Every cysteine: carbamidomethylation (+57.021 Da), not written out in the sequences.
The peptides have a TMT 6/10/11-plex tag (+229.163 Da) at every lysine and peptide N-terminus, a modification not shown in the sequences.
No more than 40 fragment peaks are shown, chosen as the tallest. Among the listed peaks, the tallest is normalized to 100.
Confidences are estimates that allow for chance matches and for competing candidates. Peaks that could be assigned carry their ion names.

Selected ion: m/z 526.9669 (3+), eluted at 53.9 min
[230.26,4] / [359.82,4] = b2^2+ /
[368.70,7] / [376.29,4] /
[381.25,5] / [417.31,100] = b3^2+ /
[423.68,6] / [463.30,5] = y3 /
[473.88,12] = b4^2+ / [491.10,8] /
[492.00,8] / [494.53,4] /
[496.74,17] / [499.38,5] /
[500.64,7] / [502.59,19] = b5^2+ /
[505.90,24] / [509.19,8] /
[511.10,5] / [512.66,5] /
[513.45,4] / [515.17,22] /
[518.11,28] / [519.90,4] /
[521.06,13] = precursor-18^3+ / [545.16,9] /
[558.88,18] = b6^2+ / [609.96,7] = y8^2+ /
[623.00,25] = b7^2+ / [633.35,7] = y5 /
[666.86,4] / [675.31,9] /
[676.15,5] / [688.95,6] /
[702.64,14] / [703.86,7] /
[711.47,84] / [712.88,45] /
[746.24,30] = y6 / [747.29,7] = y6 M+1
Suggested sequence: MKDLGIQCR, secure, 99%
Calculated mass: 1577.8787 Da
Precursor mass error: +0.1 ppm
Intensity explained: 41%
Backbone bonds with an ion: 7 of 8
Taxon: Homo sapiens

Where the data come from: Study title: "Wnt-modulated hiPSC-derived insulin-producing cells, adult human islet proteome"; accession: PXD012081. Sample species: Homo sapiens. Cells and islets lysed, FASP digestion, TMT 11-plex labelling, offline basic pH reversed-phase fractionation into 12 fractions; nanoLC (Accucore C18, 2.5 h gradient) on Orbitrap Fusion with multi-notch SPS-MS3 quantification. Sample conditions: run type: fraction series; material: hiPSC-derived pancreatic endocrine cells and adult pancreatic islets (mixed in TMT pool); extract: basic pH reversed-phase peptide fraction. The sample was digested using trypsin. For these measurements the instrument was Orbitrap Fusion and fragmentation was done by CID. Fragments were measured at unit resolution, so match them within 0.5 m/z.